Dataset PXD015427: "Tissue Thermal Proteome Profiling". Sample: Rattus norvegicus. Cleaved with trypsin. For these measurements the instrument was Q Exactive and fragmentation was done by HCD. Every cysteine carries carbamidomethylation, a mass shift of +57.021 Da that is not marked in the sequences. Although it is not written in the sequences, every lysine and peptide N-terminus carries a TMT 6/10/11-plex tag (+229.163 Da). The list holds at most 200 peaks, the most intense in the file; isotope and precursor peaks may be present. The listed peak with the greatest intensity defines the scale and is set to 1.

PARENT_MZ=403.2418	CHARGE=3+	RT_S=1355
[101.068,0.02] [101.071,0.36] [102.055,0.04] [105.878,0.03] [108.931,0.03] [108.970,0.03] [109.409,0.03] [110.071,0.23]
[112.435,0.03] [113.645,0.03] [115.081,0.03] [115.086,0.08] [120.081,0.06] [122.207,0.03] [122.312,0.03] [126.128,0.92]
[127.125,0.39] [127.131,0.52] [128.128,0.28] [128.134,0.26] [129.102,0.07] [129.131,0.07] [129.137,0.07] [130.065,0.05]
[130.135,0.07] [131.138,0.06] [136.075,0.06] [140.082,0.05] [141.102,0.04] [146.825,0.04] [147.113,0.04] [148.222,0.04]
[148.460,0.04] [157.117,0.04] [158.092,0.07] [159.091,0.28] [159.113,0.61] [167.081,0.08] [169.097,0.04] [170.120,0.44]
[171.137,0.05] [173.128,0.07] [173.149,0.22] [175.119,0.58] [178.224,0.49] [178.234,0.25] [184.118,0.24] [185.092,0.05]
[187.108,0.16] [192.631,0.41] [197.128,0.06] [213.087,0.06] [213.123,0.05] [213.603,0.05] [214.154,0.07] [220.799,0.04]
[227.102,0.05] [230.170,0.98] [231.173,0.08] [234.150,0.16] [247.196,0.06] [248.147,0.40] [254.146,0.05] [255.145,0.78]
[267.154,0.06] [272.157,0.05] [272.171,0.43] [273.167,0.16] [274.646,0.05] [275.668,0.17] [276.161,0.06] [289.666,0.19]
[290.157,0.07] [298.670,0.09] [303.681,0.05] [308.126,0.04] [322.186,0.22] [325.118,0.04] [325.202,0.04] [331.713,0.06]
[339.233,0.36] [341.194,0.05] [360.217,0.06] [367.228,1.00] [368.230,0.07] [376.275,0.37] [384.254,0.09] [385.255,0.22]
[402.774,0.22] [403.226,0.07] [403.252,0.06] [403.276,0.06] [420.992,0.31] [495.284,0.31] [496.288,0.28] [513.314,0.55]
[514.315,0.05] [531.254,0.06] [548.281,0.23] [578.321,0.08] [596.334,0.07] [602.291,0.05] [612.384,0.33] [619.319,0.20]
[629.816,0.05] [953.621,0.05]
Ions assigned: y1 (175.12); y2 (272.17); y3 (385.26); y4 (513.31); y5 (612.38); b1 (367.23); b1²⁺ (184.12); b2 (495.28); b2²⁺ (248.15); b3 (596.33); b3²⁺ (298.67); y1-NH3 (158.09); y2-NH3 (255.15); b3-H2O (578.32); b3-H2O²⁺ (289.67); b3-NH3²⁺ (290.16); a1 (339.23); immonium Q (101.07); immonium H (110.07); whole tag (230.17); reporter (126.13); reporter (127.13); reporter (127.13); reporter (128.13); reporter (128.13); reporter (129.13); reporter (129.14); reporter (130.14); reporter (131.14); whole tag M+1 (231.17); b1 M+1 (368.23); y4 M+1 (514.32)
Candidate peptides:
#1 HQTVQLPR, 0.99
PTMs: only the fixed ones; Molecular formula: C50[13C]4H91N16[15N]O14; Precursor mass error: -0.0 ppm; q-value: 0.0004; Stretches of unproven order: none